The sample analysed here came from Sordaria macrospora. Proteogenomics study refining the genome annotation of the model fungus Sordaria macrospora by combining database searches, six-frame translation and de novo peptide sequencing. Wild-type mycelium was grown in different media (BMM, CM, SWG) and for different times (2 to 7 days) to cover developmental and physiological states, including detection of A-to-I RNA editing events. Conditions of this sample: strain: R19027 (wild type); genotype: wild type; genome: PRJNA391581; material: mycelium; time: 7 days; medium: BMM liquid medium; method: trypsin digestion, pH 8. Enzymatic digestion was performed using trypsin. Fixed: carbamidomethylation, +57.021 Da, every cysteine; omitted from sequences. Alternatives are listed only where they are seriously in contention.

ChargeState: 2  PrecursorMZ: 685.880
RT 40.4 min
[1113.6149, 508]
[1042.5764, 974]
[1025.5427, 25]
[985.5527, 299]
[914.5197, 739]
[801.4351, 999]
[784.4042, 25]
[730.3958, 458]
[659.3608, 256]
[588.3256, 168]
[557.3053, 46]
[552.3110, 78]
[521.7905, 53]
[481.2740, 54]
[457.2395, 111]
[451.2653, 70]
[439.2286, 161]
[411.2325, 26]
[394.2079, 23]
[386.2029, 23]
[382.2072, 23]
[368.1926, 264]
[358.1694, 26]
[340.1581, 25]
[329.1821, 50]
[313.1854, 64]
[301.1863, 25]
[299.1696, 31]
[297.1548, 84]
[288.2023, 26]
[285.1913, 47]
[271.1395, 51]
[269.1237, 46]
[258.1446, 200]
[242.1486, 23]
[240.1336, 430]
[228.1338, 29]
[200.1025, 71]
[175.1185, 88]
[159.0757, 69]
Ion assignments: 175.1185 = y1 +R; 288.2023 = y2 +L; 914.5197 = y7; 985.5527 = y8 +A; 1113.6149 = y9 +Q; 557.3053 = y9++; 258.1446 = b2 +EK; 386.2029 = b3 +Q; 457.2395 = b4 +A; 240.1336 = b2-H2O; 368.1926 = b3-H2O; 439.2286 = b4-H2O; 200.1025 = int. QA; 313.1854 = int. KSP
Candidate sequences: {"EKQAKSPQWLR": "tentative", "KEQAKSPQWLR": "doubtful"}
The order of two neighbouring residues is in doubt.